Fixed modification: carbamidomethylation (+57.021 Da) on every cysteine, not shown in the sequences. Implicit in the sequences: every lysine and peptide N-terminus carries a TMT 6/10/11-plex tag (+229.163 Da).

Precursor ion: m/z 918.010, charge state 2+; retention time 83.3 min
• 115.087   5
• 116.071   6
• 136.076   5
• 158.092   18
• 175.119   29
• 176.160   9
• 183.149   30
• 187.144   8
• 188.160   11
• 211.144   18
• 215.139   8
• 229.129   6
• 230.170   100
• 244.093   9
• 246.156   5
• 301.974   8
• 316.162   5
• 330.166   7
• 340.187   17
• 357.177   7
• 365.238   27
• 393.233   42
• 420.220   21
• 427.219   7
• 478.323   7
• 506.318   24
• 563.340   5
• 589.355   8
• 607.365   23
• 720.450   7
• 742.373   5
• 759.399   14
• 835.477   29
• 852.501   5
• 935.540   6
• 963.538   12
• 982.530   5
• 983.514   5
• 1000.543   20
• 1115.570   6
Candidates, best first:
* YLTIDQLPLESSAR [almost certain, 99%]
Modified residues: only the fixed ones
Formula: C79[13C]4H136N19[15N]O26
Monoisotopic mass: 1834.0039 Da
Intensity explained: 92%
Source protein: Bifunctional lysine-specific demethylase and histidyl-hydroxylase NO66 (NO66, Q7K4H4)
Position in protein: 619-632
Taxon: Drosophila melanogaster
Observed mass: 1834.005 Da
Order not fixed by the main ion series: P8-E10
Peak identities: whole tag = 230.17 | b1 = 393.23 | internal LP-28 = 183.15 | y1 = 175.12 | b5 = 835.48 | a1 = 365.24 | b2 = 506.32 | b3 = 607.37 | y4 = 420.22 | y9 = 1000.54 | internal LP = 211.14 | y1-17 = 158.09 | internal PLE = 340.19 | y7 = 759.40 | b6 = 963.54 | internal DQ = 244.09 | internal LT = 215.14 | internal LT-28 = 187.14 | b3-18 = 589.36 | b4 = 720.45 | internal TID = 330.17 | a2 = 478.32 | internal PLES = 427.22 | internal IDQ = 357.18 | a6 = 935.54 | y10 = 1115.57 | y2-17 = 229.13 | y2 = 246.16 | y9-18 = 982.53 | y3-17 = 316.16 | y9-17 = 983.51 | y7-17 = 742.37 | Imm-Y = 136.08

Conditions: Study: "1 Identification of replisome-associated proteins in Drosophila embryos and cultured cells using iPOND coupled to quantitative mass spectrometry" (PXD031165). Taxon: Drosophila melanogaster. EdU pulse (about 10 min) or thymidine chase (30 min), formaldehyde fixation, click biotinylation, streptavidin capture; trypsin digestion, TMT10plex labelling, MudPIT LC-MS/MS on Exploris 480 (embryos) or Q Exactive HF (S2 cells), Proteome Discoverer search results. The digestion used trypsin. The fragmentation method was HCD.